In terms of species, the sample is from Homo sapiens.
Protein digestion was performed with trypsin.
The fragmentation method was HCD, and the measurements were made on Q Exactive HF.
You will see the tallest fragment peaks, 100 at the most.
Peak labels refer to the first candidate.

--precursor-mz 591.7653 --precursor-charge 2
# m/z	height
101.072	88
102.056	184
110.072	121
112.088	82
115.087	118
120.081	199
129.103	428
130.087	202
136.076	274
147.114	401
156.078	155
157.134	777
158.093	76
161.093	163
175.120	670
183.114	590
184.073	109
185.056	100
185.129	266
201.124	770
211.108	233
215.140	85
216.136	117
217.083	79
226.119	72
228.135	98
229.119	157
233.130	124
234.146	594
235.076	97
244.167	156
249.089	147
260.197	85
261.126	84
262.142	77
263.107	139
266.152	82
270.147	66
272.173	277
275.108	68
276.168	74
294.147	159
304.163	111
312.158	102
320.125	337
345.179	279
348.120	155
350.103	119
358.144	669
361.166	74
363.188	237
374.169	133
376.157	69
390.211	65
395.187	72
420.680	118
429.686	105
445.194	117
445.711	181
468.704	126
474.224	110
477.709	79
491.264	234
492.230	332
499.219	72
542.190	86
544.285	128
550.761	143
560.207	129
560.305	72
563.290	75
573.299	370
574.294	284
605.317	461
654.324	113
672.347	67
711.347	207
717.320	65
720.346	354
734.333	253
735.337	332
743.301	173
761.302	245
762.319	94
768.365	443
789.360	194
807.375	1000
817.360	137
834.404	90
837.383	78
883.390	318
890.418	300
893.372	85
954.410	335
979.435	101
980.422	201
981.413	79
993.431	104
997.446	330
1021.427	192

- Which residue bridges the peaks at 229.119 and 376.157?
  Difference 147.038, in line with methionine (M) with oxidation (residue mass 147.035).

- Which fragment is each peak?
  102.056  a1
129.103  y1-H2O
130.087  y1-NH3
147.114  y1
201.124  a2
211.108  b2-H2O
216.136  y2-H2O
229.119  b2
234.146  y2
312.158  b3-CH4SO
345.179  y3-H2O
350.103  int. M(ox)SD
358.144  b3-H2O
363.188  y3
376.157  b3
395.187  y7-H2O++
445.194  int. SDLE
445.711  y8-CH4SO++
468.704  y8-H2O++
474.224  y4-H2O
477.709  y8++
492.230  y4
560.207  b5-H2O
605.317  y5
720.346  y6
789.360  y7-H2O
807.375  y7
890.418  y8-CH4SO
954.410  y8

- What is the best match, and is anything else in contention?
  EVM(ox)SDLEESK
How sure: 0.99